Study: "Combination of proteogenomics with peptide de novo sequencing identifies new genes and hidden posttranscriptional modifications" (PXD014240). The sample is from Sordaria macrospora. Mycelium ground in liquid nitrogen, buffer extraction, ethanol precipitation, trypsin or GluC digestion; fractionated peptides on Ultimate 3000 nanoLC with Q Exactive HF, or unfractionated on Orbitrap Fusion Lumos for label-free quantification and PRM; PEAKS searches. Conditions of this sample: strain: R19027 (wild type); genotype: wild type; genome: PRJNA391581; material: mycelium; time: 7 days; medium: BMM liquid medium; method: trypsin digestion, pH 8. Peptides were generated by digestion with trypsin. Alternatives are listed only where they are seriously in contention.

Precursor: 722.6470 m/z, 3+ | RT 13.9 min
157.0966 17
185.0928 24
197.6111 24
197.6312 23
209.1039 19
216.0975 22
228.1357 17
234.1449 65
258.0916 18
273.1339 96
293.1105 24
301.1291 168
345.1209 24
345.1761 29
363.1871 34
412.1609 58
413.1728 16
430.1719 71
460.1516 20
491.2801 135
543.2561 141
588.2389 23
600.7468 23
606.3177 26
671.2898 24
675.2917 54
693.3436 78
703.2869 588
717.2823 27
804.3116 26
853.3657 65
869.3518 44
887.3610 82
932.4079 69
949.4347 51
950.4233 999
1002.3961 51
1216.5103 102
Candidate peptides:
* HYELC(+57.02)PSNNTPC(+57.02)SN(+0.98)KESK: 90%
PTMs: carbamidomethylation on C5, carbamidomethylation on C12 and deamidation on N14; Elemental formula: C88H136N26O34S2; Theoretical neutral mass: 2164.9154 Da; Precursor mass error: +1.8 ppm; Matched intensity: 87%; Bonds covered: 10 of 17; Protein match: Uncharacterized protein (SMACR_05495, A0A8S8ZTU5); Location: 167-184; Taxon: Sordaria macrospora; Neutral mass: 2164.919 Da; Stretches of unproven order: H1-Y2, P6-T10, S13-N14, S17-K18
Labelled peaks: int PS-CO at 157.0966 | int PS at 185.0928 | int NT at 216.0975 | y2 at 234.1449 | int C(+57.02)P at 258.0916 | a2 at 273.1339 | int YE at 293.1105 | b2 at 301.1291 | int C(+57.02)PS at 345.1209 | y3-H2O at 345.1761 | y3 at 363.1871 | b3-H2O at 412.1609 | b3 at 430.1719 | int PC(+57.02)SN(+0.98) at 460.1516 | y4 at 491.2801 | b4 at 543.2561 | y12-NH3^2 at 675.2917 | y6 at 693.3436 | b5 at 703.2869 | int PC(+57.02)SN(+0.98)KE at 717.2823 | y7 at 853.3657 | y8-H2O at 932.4079 | y8 at 950.4233 | b10 at 1216.5103